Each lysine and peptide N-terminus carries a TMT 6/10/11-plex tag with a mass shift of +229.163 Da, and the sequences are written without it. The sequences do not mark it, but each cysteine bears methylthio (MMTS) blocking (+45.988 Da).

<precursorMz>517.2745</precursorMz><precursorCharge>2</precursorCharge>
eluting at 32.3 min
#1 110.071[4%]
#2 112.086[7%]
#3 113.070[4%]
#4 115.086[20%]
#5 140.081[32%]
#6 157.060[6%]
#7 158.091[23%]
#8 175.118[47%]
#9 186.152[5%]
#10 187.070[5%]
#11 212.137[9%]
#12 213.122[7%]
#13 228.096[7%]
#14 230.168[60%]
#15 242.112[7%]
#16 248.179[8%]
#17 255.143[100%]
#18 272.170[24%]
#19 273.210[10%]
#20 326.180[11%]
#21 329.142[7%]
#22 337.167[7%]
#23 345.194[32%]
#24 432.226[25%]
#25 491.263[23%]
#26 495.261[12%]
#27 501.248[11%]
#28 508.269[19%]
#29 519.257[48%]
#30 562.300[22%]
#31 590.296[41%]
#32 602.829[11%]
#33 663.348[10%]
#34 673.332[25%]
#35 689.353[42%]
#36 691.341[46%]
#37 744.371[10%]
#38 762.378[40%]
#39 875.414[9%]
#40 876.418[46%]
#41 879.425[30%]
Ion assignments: y2-NH3 255.14 | whole tag 230.17 | b3 519.26 | y1 175.12 | b5 691.34 | y7 689.35 | b4 590.30 | b6 762.38 | b1 345.19 | b5-H2O 673.33 | b2 432.23 | y2 272.17 | a3 491.26 | y1-NH3 158.09 | a4 562.30 | prec-H2O^2 508.27 | b3-H2O 501.25 | y3-NH3 326.18 | a5 663.35 | b6-H2O 744.37 | R-NH3 immonium 112.09
ID: DSSATAPR
Certainty: 99%
Elemental formula: C39[13C]4H73N12[15N]O16
Calculated monoisotopic mass: 1032.5403 Da
Precursor error: -5.6 ppm
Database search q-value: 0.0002
Protein's organism: Rattus norvegicus
Residues whose order the peaks leave open: none

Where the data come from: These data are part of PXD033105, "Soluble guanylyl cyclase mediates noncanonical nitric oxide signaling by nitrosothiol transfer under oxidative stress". Species listed for the study: Mus musculus and Rattus norvegicus. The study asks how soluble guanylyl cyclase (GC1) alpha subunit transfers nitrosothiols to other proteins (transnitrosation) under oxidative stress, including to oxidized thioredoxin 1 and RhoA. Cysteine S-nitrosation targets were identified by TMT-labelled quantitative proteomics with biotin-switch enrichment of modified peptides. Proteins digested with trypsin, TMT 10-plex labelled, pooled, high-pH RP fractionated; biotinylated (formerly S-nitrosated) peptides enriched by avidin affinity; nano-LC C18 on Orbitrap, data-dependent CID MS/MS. The digest was prepared with trypsin. Mass spectrometer: Q Exactive HF.